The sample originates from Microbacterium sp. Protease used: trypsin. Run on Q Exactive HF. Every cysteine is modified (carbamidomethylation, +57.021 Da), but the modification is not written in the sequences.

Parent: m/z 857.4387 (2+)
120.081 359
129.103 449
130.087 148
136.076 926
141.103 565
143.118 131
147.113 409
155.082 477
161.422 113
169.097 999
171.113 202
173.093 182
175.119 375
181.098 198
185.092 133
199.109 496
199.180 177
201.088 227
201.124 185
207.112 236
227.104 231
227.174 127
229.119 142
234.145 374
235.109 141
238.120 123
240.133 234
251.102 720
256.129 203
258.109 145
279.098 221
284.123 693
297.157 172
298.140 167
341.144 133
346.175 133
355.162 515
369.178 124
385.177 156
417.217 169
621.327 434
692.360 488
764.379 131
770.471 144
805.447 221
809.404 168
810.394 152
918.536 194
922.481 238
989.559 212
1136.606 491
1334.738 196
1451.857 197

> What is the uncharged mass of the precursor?
1712.863 Da. Working: subtract the proton mass 1.00728 from the m/z, then multiply by 2.

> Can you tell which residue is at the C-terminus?
K (lysine).

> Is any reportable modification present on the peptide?
The answer is no.

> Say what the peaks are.
147.113 [y1 +K], 621.327 [y5], 692.360 [y6 +A], 805.447 [y7 +I], 918.536 [y8 +L], 989.559 [y9 +A], 1334.738 [y12 +PTF], 279.098 [b2 +DY], 129.103 [y1-H2O], 130.087 [y1-NH3], 251.102 [a2], 284.123 [int APD], 346.175 [int PTF], 120.081 [imm. F], 136.076 [imm. Y]

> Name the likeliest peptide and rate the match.
DYTPTFALIAPDVYK
Est. probability: 99%
Lower-ranked matches: none

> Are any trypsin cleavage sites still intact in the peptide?
No, none.

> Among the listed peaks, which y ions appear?
y1, y5, y6, y7, y8, y9 and y12.

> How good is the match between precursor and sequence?
Theory gives m/z 857.4403; the error is then -1.9 ppm.